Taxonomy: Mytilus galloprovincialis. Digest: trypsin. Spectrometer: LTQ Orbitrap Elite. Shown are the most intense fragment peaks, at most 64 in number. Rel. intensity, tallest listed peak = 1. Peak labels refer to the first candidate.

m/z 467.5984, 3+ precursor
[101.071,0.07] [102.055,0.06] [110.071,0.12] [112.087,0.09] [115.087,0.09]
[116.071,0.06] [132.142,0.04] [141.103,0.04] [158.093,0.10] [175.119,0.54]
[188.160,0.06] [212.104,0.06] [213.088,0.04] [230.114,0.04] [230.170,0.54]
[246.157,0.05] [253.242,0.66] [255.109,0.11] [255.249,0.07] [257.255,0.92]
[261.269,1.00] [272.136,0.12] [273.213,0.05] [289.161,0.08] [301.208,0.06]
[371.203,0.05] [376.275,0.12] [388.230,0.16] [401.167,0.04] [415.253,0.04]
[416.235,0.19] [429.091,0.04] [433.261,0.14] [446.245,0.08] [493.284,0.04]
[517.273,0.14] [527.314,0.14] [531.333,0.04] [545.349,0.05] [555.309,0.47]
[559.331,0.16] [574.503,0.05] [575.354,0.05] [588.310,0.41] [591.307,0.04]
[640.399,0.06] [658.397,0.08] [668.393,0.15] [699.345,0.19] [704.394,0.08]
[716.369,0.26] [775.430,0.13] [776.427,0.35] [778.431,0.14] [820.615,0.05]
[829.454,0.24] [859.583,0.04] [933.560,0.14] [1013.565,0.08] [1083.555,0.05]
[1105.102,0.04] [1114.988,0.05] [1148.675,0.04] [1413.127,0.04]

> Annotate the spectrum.
175.119 -> y(1) +R, 289.161 -> y(2) +N, 388.230 -> y(3) +V, 517.273 -> y(4) +E, 588.310 -> y(5) +A, 716.369 -> y(6) +Q, 829.454 -> y(7) +L, 493.284 -> y(8) 2+ +R, 301.208 -> b(1) +(+229.16)-A, 416.235 -> b(2) +D, 1013.565 -> b(7), 158.093 -> y(1)-NH3, 272.136 -> y(2)-NH3, 371.203 -> y(3)-NH3, 699.345 -> y(6)-NH3, 1083.555 -> y(9)-NH3, 555.309 -> b(3)-NH3, 668.393 -> b(4)-NH3, 273.213 -> a(1), 101.071 -> imm. Q, 102.055 -> imm. E, 112.087 -> imm. R-NH3, 230.170 -> intact tag

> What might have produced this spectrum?
(+229.16)-ADRLQAEVNR
Match confidence: 0.99

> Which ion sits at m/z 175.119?
m/z 175.119, ion y(1), the last residue (R), charge 1+.

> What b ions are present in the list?
b1, b2 and b7.

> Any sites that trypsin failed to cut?
Total missed: 1 (after R3).